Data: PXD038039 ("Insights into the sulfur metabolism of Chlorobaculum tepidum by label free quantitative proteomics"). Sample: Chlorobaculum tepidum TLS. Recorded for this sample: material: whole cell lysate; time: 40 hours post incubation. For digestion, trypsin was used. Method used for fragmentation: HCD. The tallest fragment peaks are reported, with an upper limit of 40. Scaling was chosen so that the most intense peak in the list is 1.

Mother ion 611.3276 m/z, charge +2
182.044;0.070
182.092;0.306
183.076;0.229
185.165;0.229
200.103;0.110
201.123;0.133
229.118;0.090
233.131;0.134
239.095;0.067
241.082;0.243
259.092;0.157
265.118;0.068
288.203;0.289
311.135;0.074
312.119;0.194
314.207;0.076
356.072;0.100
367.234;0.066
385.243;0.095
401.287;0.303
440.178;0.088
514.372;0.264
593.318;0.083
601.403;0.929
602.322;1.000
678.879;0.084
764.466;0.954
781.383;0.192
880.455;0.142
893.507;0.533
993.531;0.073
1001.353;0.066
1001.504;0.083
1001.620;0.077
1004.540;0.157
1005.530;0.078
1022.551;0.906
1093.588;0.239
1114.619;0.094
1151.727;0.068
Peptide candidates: {"QAEEYSLLLR": "99%"}
Mods: none
Theoretical neutral mass: 1220.6401 Da
Bonds covered: 8 of 9
From protein: Protoporphyrinogen IX oxidase (CT1504, Q8KCB9)
Taxon: Chlorobaculum tepidum
Residues the ladder does not order: L9-R10
Ion assignments: 182.092 (b2-18) | 183.076 (b2-17) | 200.103 (b2) | 201.123 (internal-SL) | 241.082 (internal-EE-18) | 259.092 (internal-EE) | 288.203 (y2) | 311.135 (b3-18) | 312.119 (b3-17) | 314.207 (internal-SLL) | 401.287 (y3) | 440.178 (b4-18) | 514.372 (y4) | 601.403 (y5) | 602.322 (parent-18^2) | 764.466 (y6) | 893.507 (y7) | 1004.540 (y8-18) | 1005.530 (y8-17) | 1022.551 (y8) | 1093.588 (y9)